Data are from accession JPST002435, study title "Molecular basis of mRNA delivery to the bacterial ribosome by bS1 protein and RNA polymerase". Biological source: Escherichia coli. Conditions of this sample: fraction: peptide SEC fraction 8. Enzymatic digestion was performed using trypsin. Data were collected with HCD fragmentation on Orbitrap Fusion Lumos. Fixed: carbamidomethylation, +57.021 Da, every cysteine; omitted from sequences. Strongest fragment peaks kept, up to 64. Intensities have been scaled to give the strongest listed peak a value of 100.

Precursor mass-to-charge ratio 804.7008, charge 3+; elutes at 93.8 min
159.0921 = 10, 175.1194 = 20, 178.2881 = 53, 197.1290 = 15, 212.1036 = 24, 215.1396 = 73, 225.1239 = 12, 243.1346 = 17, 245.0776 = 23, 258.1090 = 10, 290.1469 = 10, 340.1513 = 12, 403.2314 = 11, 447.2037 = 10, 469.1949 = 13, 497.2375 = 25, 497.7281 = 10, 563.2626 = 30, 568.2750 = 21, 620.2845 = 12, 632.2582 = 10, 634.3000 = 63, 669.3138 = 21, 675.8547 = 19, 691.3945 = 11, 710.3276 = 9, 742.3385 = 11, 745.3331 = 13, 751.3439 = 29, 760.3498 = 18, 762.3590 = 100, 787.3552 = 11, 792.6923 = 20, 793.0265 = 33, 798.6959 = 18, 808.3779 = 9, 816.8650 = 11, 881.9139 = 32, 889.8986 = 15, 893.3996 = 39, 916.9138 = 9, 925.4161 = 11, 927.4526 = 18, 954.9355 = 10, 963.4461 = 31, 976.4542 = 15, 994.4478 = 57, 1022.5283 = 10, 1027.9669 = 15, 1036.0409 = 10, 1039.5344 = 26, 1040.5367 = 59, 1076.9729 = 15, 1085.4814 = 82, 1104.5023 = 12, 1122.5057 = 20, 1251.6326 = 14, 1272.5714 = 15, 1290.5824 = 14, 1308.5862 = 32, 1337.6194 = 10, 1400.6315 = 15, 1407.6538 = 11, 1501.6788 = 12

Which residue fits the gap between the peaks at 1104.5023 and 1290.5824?
Subtraction gives 186.0801, which matches the residue mass of tryptophan (W) (186.0793).

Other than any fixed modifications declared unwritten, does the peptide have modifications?
Negative.

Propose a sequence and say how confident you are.
- EIDEYFAHVWQTMQACIDR: 99%

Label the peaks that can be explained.
y1 at 175.12, y2 at 290.15, y3 at 403.23, y4 at 563.26, y5 at 634.30, y6 at 762.36, y7 at 893.40, y7++ at 447.20, y8 at 994.45, y8++ at 497.73, y9 at 1122.51, y10 at 1308.59, y11 at 1407.65, y13++ at 808.38, y14++ at 881.91, y15++ at 963.45, y16++ at 1027.97, y17++ at 1085.48, b2 at 243.13, b9 at 1104.50, b10 at 1290.58, b12++ at 760.35, b14++ at 889.90, b15++ at 925.42, y6-NH3 at 745.33, y15-NH3++ at 954.94, y17-NH3++ at 1076.97, b2-H2O at 225.12, b3-H2O at 340.15, b4-H2O at 469.19, b5-H2O at 632.26, b10-H2O at 1272.57, b11-H2O at 1400.63, b12-H2O at 1501.68, b12-H2O++ at 751.34, b13-H2O++ at 816.87, a2 at 215.14, precursor-H2O+++ at 798.70, internal-DE at 245.08, Imm-W at 159.09